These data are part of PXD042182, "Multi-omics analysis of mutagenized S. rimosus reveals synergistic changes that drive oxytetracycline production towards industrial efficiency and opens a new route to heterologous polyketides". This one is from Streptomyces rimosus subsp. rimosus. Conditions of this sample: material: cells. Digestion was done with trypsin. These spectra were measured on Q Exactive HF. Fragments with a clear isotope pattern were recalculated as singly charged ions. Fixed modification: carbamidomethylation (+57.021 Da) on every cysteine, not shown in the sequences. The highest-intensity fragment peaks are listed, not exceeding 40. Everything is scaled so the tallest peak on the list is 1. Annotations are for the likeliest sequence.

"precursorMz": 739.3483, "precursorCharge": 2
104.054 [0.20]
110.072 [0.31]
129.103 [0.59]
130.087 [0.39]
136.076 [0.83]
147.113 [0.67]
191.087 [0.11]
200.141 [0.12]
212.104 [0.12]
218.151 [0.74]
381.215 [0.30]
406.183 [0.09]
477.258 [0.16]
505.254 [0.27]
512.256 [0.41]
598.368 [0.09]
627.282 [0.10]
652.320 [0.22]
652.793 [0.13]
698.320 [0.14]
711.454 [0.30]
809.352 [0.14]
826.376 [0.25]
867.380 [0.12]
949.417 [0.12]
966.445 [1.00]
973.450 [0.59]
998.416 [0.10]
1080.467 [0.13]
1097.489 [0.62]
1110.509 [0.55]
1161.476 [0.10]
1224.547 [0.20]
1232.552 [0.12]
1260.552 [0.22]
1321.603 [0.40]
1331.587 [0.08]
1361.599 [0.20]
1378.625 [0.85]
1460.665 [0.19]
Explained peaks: 104.054 imm M, 110.072 imm H, 129.103 a2, 130.087 y1-NH3, 136.076 imm Y, 147.113 y1, 200.141 y2-H2O, 212.104 int. PN, 218.151 y2, 381.215 y3, 406.183 int. GPNH, 477.258 a5, 505.254 b5, 512.256 y4, 627.282 y5, 652.320 b6, 652.793 y11-NH3 2+, 698.320 y6, 809.352 y7-NH3, 826.376 y7, 949.417 b9-NH3, 966.445 b9, 973.450 y8, 1080.467 b10-NH3, 1097.489 b10, 1110.509 y9, 1224.547 y10, 1232.552 a11, 1260.552 b11, 1321.603 y11, 1331.587 b12, 1361.599 y12-NH3, 1378.625 y12
Proposed peptide: VGPNHFQADMYAK - 0.99
PTMs: none
Elemental formula: C66H96N18O19S
Monoisotopic mass: 1476.6820 Da
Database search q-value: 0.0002
Source protein: LPXTG cell wall anchor domain-containing protein (SRIMR7_12775, A0ABY3YY98)
Position in protein: 109-121
Protein's organism: Streptomyces rimosus
Precursor neutral mass: 1476.682 Da
Stretches of unproven order: none